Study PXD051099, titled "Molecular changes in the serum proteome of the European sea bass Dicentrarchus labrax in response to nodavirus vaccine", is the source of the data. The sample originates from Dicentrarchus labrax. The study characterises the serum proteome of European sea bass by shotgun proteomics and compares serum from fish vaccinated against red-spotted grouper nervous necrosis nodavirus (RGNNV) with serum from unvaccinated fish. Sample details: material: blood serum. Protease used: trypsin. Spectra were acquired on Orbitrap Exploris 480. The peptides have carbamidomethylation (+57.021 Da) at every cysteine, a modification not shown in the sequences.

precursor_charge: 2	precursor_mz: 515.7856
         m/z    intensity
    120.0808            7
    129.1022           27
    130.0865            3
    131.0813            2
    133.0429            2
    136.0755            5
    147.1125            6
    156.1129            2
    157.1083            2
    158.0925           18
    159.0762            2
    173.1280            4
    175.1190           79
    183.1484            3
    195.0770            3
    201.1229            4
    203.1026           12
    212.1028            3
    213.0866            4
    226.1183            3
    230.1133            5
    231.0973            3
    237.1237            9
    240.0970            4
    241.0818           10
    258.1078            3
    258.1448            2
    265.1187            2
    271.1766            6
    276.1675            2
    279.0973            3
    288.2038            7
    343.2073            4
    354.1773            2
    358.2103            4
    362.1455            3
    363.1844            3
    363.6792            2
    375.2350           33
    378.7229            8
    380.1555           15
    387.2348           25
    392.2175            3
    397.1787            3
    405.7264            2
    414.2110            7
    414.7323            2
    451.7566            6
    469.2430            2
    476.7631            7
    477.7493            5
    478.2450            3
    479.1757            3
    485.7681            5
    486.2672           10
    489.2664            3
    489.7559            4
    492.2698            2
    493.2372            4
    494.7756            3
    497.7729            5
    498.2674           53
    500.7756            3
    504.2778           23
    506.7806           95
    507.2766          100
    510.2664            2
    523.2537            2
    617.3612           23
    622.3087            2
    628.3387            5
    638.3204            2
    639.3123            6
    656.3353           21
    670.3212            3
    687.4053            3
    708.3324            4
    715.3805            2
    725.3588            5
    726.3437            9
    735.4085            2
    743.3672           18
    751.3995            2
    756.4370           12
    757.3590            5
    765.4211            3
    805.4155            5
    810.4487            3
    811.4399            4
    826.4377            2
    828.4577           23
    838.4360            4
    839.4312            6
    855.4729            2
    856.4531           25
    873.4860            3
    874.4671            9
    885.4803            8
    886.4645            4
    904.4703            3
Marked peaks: y1-H2O at 157.1083 | y1-NH3 at 158.0925 | int(SL-CO) at 173.1280 | y1 at 175.1190 | int(SL) at 201.1229 | a2 at 230.1133 | b2-H2O at 240.0970 | b2-NH3 at 241.0818 | b2 at 258.1078 | y2-NH3 at 271.1766 | y2 at 288.2038 | y3-NH3 at 358.2103 | b6-H2O(2+) at 363.1844 | y3 at 375.2350 | y6-NH3(2+) at 378.7229 | y6(2+) at 387.2348 | b3-NH3 at 397.1787 | b3 at 414.2110 | y7(2+) at 451.7566 | y4-H2O at 486.2672 | y4 at 504.2778 | p-H2O(2+) at 506.7806 | p-NH3(2+) at 507.2766 | b4-NH3 at 510.2664 | y5 at 617.3612 | a5 at 628.3387 | b5-H2O at 638.3204 | b5-NH3 at 639.3123 | b5 at 656.3353 | b6-H2O at 725.3588 | b6-NH3 at 726.3437 | b6 at 743.3672 | y6-NH3 at 756.4370 | a7 at 828.4577 | b7-H2O at 838.4360 | b7-NH3 at 839.4312 | b7 at 856.4531 | y7-NH3 at 885.4803
Candidate sequences:
#1 QERLESLR 99%
Chemical formula: C42H75N15O15
Calculated mass: 1029.5567 Da
Error: -0.1 ppm
Share of listed intensity explained: 68%
Cleavages seen: 7 of 7
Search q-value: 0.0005
From protein: Apolipoprotein A-I (LOC127362115, A0A8P4GDQ8)
Position in protein: 195-202
Organism: Dicentrarchus labrax
Observed mass: 1029.557 Da
Order taken from the database: none